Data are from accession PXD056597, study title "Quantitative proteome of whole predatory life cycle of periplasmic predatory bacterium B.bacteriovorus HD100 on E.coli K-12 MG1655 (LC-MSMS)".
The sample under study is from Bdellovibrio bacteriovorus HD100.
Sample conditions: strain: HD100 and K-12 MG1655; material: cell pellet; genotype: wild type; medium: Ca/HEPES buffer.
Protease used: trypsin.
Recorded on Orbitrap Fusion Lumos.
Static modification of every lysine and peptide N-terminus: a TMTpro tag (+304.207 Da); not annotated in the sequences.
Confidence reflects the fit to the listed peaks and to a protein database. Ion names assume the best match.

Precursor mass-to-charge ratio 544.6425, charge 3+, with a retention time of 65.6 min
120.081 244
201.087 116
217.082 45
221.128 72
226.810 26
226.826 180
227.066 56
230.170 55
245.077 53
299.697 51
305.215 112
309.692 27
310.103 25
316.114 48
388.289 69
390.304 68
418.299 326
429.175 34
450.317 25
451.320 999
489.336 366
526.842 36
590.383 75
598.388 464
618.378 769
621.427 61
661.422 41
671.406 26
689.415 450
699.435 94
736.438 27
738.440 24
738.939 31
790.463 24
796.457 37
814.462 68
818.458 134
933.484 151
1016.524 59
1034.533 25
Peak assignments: {"451.320": "y1 +K", "598.388": "y2 +F", "299.697": "y2^2", "699.435": "y3 +T", "814.462": "y4 +D", "418.299": "b1 +L", "489.336": "b2 +A", "618.378": "b3 +E", "689.415": "b4 +A", "818.458": "b5 +E", "933.484": "b6 +D", "1034.533": "b7 +T", "796.457": "y4-H2O", "671.406": "b4-H2O", "1016.524": "b7-H2O", "390.304": "a1", "590.383": "a3", "661.422": "a4", "790.463": "a5", "201.087": "int AE", "217.082": "int DT", "227.066": "int ED-H2O", "245.077": "int ED", "316.114": "int AED", "120.081": "Imm-F", "305.215": "cleaved tag"}
Proposed sequence: LAEAEDTFK
Chance of being right: 0.99
Modified residues: only the fixed ones
Monoisotopic mass: 1630.9063 Da
Precursor error: -0.4 ppm
Bonds covered: 8 of 8
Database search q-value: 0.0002
From protein: Adventurous gliding motility protein U (B9G79_14345, A0A1Z3NB59)
Residues: 910-918
Protein's organism: Bdellovibrio bacteriovorus
Residues whose order the peaks leave open: none